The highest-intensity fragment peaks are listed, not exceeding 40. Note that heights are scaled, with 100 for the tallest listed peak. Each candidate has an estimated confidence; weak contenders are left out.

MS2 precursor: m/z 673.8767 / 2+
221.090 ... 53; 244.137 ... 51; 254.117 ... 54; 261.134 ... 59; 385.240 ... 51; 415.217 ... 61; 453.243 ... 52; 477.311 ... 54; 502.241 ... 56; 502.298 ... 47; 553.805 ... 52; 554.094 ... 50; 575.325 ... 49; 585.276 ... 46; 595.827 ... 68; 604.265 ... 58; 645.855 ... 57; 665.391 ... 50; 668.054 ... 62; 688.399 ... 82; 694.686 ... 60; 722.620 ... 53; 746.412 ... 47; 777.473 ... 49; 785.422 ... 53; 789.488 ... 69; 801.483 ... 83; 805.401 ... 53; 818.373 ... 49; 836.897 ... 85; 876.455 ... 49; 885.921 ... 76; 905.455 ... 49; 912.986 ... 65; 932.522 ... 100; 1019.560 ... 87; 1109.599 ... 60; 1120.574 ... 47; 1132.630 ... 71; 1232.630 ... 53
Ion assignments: b4+ at 415.217, y5+ at 575.325, y6+ at 688.399, y7+ at 801.483, y8+ at 932.522, y9+ at 1019.560, y10+ at 1132.630
First choice: VDISMILSEAIR 0.99
Mods: none; Elemental formula: C58H103N15O19S; Explained intensity: 22%; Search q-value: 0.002; Source protein: Phosphoribosyl pyrophosphate synthase-associated protein 2 (PRPSAP2, O60256); Location: 339-350; Neutral mass: 1345.739 Da; Termini: one end was not made by the enzyme; Order not fixed by the main ion series: V1-D2, S8-R12

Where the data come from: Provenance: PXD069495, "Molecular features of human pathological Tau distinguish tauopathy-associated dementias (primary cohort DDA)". Biological source: Homo sapiens. Recorded for this sample: material: cerebral cortex; clinical group: Alzheimer disease; extract: sarkosyl-insoluble fraction. Digestion enzyme: trypsin. The mass spectrometer was timsTOF Pro.